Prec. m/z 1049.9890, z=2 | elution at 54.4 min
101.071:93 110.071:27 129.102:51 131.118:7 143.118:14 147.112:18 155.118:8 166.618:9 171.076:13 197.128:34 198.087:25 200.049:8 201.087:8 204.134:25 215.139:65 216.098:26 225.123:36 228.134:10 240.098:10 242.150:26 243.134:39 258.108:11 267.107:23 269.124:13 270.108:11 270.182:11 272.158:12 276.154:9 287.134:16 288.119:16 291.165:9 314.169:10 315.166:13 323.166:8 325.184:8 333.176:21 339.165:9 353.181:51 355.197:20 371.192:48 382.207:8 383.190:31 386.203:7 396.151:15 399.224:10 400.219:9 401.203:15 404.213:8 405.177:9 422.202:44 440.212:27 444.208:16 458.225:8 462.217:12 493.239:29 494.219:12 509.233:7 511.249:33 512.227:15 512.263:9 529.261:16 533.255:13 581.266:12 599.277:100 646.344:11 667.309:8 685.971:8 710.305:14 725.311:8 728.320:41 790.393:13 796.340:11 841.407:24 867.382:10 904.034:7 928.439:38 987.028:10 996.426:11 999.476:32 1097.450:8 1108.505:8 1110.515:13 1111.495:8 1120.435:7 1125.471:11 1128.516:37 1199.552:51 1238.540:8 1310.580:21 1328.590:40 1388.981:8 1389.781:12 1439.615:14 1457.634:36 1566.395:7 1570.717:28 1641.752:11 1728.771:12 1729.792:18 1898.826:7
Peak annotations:
101.071,immonium Q
110.071,immonium H
129.102,y1-H2O
147.112,y1
198.087,internal-QS-H2O
201.087,internal-EA
204.134,y2
215.139,a2
216.098,internal-QS
225.123,b2-H2O
242.150,internal-LQ
243.134,b2
267.107,internal-EH
269.124,internal-QSA-H2O
270.108,internal-EAS-H2O
272.158,internal-SAL
287.134,internal-QSA
288.119,internal-EAS
314.169,internal-ALE
315.166,y3-H2O
333.176,y3
353.181,b3-H2O
371.192,b3
396.151,internal-EHE
400.219,internal-LQSA
401.203,internal-SALE
440.212,b4-H2O
444.208,y4-H2O
458.225,b4
462.217,y4
509.233,internal-LEHE
511.249,b5-H2O
529.261,b5
581.266,y5-H2O
599.277,y5
710.305,y6-H2O
728.320,y6
841.407,y7
928.439,y8
999.476,y9
1110.515,y10-H2O
1111.495,y10-NH3
1128.516,y10
1199.552,y11
1310.580,y12-H2O
1328.590,y12
1439.615,y13-H2O
1457.634,y13
1570.717,y14
1641.752,y15
Candidate: ELQSALEEAEASLEHEEGK
ID confidence: confident
Other contenders: none in contention
PTMs: none
Precursor error: -3.2 ppm
Share of listed intensity explained: 69%
Measured neutral mass: 2097.963 Da
Order not shown by the fragments: E1-L2

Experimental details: The sample under study is from Homo sapiens. Sample conditions: clinical group: histologically normal; time: fetal; material: heart; extract: SDS-PAGE gel protein fractionation; method: gel fractionation, LTQ Orbitrap Velos; fraction: 03. The fragmentation method was HCD.